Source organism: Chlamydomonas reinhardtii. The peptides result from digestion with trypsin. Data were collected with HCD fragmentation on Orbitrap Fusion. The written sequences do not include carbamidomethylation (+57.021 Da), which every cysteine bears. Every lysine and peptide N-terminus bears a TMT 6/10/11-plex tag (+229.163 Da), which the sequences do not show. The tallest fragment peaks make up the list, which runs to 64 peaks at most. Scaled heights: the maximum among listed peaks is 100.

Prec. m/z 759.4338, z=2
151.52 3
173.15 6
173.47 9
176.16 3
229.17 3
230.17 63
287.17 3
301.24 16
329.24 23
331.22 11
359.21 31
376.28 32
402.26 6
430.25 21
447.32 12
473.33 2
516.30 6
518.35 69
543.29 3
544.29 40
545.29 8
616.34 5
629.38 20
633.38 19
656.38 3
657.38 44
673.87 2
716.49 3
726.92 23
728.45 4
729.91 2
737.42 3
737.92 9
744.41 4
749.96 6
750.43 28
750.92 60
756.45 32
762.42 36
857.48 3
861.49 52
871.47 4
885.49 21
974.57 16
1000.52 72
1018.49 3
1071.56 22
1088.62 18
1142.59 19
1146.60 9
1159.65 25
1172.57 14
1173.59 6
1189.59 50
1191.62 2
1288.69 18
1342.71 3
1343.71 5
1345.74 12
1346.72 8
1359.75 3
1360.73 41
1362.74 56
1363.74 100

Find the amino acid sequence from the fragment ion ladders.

The precursor appears at m/z 759.4338 with charge 2+; its neutral mass is 1516.853 Da.

y series, read from the C-terminus, beginning at water plus a proton (19.018):
y1 376.28: +357.26 = K(+229.16)
y3 518.35: +142.07 = possibly A + A
y4 633.38: +115.03 = D
y5 762.42: +129.04 = E
y6 861.49: +99.07 = V
y7 974.57: +113.08 = L/I
y8 1088.62: +114.05 = N
y9 1159.65: +71.03 = A
Subtract the last y ion from the whole peptide (MH+): 358.21 = E with the terminal +229.16

The b series is read from the N-terminus and starts from a proton (1.007):
b1 359.21: +358.20 = E with the terminal +229.16
b2 430.25: +71.04 = A
b3 544.29: +114.04 = N
b4 657.38: +113.09 = L/I
b5 756.45: +99.07 = V
b6 885.49: +129.04 = E
b7 1000.52: +115.03 = D
b8 1071.56: +71.04 = A
b9 1142.59: +71.03 = A
(MH+ - H2O) less the final b ion: 357.26 = K(+229.16)

The matched sequence, EANIVEDAAK, has a theoretical mass of 1516.850 Da. These steps cannot tell L from I.

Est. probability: 0.99
Peaks accounted for: 230.17 (cleaved tag), 331.22 (a1), 359.21 (b1), 376.28 (y1), 402.26 (a2), 430.25 (b2), 516.30 (a3), 518.35 (y3), 544.29 (b3), 629.38 (a4), 633.38 (y4), 657.38 (b4), 728.45 (a5), 744.41 (y5-H2O), 750.43 (prec-H2O 2+), 750.92 (prec-NH3 2+), 756.45 (b5), 762.42 (y5), 861.49 (y6), 885.49 (b6), 974.57 (y7), 1000.52 (b7), 1071.56 (b8), 1088.62 (y8), 1142.59 (b9), 1159.65 (y9)